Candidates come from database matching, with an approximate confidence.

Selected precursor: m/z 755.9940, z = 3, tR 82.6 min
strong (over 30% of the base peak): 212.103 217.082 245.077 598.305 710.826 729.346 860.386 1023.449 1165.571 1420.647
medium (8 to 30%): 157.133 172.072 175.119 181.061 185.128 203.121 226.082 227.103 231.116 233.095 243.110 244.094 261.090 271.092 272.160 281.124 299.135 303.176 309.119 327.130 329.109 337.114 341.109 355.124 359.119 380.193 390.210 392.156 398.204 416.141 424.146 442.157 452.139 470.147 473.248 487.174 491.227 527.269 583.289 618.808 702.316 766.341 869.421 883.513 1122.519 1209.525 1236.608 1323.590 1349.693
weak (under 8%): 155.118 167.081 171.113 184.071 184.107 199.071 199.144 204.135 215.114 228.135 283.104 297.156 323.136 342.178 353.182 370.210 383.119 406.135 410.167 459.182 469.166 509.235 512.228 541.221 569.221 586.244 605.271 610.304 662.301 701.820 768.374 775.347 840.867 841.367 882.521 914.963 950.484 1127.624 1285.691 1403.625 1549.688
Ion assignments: 1023.45 y9 | 710.83 y13²⁺ | 1420.65 y13 | 860.39 y8 | 729.35 y7 | 245.08 b2 | 217.08 a2 | 212.10 PN internal | 598.31 y6 | 527.27 y5 | 299.14 PNS internal | 243.11 NGA internal | 416.14 b4 | 390.21 y4 | 1122.52 y10 | 281.12 PNS-H2O internal | 172.07 NG internal | 487.17 b5 | 470.15 b5-NH3 | 261.09 ME internal | 203.12 VM-CO internal | 702.32 y13-NH3²⁺ | 231.12 VM internal | 175.12 y1 | 398.20 PNSV internal | 226.08 EN-H2O internal | 227.10 EP internal | 1323.59 y12 | 766.34 y14-H2O²⁺ | 303.18 y3 | 341.11 b3-H2O | 233.10 ME-CO internal | 244.09 EN internal | 359.12 b3 | 469.17 b5-H2O | 1549.69 y14 | 228.14 GAV internal | 459.18 a5 | 342.18 NGAV internal | 701.82 y13-H2O²⁺ | 841.37 y15²⁺ isotope | 662.30 y12²⁺ | 512.23 y9²⁺ | 1403.63 y13-NH3 | 171.11 AV internal | 184.11 PN-CO internal | 840.87 y15²⁺ | 586.24 b6 | 569.22 b6-NH3 | 775.35 y14²⁺
Call: DENGAVMEPNSVYMMAHSGAR (prob. 99%)
Matched intensity: 64%
Backbone bonds with an ion: 17 of 20
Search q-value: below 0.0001
Precursor neutral mass: 2264.960 Da
Stretches of unproven order: D1-E2, N10-S11, G19-A20

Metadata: Species in the dataset: Alteromonas macleodii and Ruegeria pomeroyi DSS-3. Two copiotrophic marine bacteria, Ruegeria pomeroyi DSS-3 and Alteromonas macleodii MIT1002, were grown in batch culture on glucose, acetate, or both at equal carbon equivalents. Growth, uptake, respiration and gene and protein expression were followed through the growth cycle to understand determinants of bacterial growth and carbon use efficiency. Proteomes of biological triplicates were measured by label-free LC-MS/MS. The sample: strain: DSS-3; material: cells; medium: glucose + acetate. Digestion was done with trypsin. Instrument of acquisition: Orbitrap Fusion.